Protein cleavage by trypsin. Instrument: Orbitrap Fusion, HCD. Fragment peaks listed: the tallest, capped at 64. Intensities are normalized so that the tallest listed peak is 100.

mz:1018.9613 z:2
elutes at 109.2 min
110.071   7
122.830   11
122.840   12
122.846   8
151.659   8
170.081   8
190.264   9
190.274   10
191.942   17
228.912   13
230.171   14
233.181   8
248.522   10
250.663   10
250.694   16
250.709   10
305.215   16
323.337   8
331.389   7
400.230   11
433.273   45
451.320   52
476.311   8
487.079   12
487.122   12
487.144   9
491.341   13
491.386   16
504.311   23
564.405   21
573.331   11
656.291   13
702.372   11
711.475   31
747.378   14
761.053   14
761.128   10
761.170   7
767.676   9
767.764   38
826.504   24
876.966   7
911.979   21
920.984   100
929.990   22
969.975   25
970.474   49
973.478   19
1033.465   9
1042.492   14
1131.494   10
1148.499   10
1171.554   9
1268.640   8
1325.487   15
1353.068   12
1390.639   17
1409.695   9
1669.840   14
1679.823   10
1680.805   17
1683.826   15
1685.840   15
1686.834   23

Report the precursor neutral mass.
Take the m/z, subtract 1.00728, multiply what remains by 2, and you get 2035.908 Da.

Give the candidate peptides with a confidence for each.
[+304.2071]-QAS[+79.9663]ES[+79.9663]EDDFIK[+304.2071]
Est. probability: 99%

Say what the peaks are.
intact tag	305.22
b1	433.27
y1	451.32
a2	476.31
b2	504.31
y2	564.41
b3-H3PO4	573.33
b4-H3PO4	702.37
y3	711.48
y4	826.50
precursor-H3PO4^2	969.98
precursor-H3PO4^2+i	970.47
y8-H3PO4	1268.64

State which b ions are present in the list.
b1 and b2.

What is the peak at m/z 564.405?
The ion y2 gives the peak at m/z 564.405; it corresponds to the last 2 residues (IK), charge 1+.

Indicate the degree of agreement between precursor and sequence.
Against the calculated m/z of 1018.9592, the error is +2.1 ppm.

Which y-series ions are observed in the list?
y1, y2, y3 and y4.